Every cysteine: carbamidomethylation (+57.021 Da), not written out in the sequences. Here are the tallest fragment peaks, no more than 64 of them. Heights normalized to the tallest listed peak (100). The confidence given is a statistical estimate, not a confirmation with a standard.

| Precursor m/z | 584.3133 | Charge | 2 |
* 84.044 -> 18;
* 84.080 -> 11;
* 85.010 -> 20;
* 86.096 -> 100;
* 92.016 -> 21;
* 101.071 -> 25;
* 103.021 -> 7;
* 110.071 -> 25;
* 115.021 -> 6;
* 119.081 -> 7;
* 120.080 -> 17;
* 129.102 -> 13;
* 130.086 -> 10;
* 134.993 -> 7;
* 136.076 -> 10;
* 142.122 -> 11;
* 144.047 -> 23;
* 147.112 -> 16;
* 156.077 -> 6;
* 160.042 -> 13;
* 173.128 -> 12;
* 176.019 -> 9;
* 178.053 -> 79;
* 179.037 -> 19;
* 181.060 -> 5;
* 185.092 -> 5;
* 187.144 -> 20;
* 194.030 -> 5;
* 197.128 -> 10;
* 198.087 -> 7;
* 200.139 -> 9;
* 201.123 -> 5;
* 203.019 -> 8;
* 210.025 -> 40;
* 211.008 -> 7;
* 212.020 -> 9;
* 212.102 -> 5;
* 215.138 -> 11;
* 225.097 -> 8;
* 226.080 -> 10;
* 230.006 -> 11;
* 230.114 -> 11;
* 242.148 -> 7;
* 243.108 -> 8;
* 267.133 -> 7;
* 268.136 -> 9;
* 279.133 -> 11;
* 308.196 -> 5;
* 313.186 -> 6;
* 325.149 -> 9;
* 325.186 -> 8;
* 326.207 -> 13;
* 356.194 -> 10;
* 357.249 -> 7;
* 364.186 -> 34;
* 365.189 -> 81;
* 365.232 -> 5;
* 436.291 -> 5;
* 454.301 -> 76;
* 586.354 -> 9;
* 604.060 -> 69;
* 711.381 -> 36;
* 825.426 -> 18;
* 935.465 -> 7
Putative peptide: ITQNPCPPLK
How sure: very strong, 99%
Elemental formula: C51H86N14O15S | Calculated mass: 1166.6118 Da | Mass error: +0.2 ppm | Intensity explained: 36% | Precursor neutral mass: 1166.612 Da | Peptide ends: one end was not made by the enzyme | Stretches of unproven order: I1-T2, P5-C6, P8-L9
Peak labels: 147.112 [y1 +K] | 357.249 [y3 +PL] | 454.301 [y4 +P] | 711.381 [y6 +PC] | 356.194 [y6++] | 825.426 [y7 +N] | 215.138 [b2 +IT] | 129.102 [y1-H2O] | 130.086 [y1-NH3] | 436.291 [y4-H2O] | 197.128 [b2-H2O] | 325.186 [b3-H2O] | 187.144 [a2] | 308.196 [internal-PPL] | 84.044 [imm Q-NH3] | 84.080 [imm K-NH3] | 86.096 [imm L/I] | 101.071 [imm Q]

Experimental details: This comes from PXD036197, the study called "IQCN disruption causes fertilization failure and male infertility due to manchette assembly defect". The specimen is from Mus musculus. Conditions of this sample: strain: C57BL/6J; material: testis; time: 8 weeks of age; extract: calmodulin immunoprecipitation eluate. Proteins were cut into peptides with trypsin. These spectra were measured on Q Exactive HF. Fragment m/z values are singly charged equivalents where a charge could be assigned, and as recorded otherwise.